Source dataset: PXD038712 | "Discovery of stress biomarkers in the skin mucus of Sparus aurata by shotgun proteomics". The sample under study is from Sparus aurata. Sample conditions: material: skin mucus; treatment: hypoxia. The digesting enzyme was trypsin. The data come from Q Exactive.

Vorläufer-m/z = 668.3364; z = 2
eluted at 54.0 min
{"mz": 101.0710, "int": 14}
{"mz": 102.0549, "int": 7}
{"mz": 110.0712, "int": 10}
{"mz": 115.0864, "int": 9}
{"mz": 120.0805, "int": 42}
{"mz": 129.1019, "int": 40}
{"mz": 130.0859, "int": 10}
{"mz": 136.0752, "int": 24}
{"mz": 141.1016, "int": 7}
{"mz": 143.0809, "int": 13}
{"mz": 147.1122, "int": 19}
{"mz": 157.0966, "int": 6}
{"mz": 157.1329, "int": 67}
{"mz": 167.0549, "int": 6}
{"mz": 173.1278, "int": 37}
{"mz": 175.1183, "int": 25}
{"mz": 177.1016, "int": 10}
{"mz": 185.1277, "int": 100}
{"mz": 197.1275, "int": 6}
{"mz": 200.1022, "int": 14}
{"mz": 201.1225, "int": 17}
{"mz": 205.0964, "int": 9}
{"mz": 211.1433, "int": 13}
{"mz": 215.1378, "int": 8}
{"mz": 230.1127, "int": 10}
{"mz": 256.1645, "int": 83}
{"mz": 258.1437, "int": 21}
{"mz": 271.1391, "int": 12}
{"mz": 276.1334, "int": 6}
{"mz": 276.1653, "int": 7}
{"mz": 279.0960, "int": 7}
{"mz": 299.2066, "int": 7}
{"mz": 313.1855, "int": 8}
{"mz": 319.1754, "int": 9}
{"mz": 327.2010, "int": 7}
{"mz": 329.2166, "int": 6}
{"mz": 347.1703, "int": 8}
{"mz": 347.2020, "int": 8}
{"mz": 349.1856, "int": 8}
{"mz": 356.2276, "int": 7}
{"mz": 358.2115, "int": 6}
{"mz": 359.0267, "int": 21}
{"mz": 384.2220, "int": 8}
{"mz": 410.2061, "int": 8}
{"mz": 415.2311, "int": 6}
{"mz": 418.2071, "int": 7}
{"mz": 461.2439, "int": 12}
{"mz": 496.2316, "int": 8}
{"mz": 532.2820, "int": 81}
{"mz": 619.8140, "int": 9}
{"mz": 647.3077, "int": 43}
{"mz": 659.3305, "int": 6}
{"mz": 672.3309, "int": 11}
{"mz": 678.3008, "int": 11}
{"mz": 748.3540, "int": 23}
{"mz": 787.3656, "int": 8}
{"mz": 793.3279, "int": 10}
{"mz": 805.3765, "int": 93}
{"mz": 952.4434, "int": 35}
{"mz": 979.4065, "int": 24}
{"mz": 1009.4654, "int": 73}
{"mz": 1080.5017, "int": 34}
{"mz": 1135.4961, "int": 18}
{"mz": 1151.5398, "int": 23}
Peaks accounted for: 115.0864 (int AA-CO) | 120.0805 (imm(F)) | 143.0809 (int AA) | 157.1329 (a2) | 175.1183 (y1) | 177.1016 (int GF-CO) | 185.1277 (b2) | 200.1022 (int AAG) | 205.0964 (int GF) | 256.1645 (b3) | 276.1334 (int AGF) | 276.1653 (y2) | 299.2066 (a4) | 313.1855 (int LAAG) | 327.2010 (b4) | 347.1703 (int AAGF) | 347.2020 (y3) | 356.2276 (a5) | 384.2220 (b5) | 461.2439 (y4) | 496.2316 (y10-H2O++) | 532.2820 (y5) | 647.3077 (y6) | 659.3305 (precursor-H2O++) | 748.3540 (y7) | 787.3656 (b9-NH3) | 805.3765 (y8) | 952.4434 (y9) | 1009.4654 (y10) | 1080.5017 (y11) | 1151.5398 (y12)
What it could be:
#1 ALAAGFGTN[+0.9840]ANATR (0.99)
Mods: deamidation on N9 | Chemical formula: C56H90N18O20 | Intensity explained: 67% | Backbone bonds with an ion: 12 of 13 | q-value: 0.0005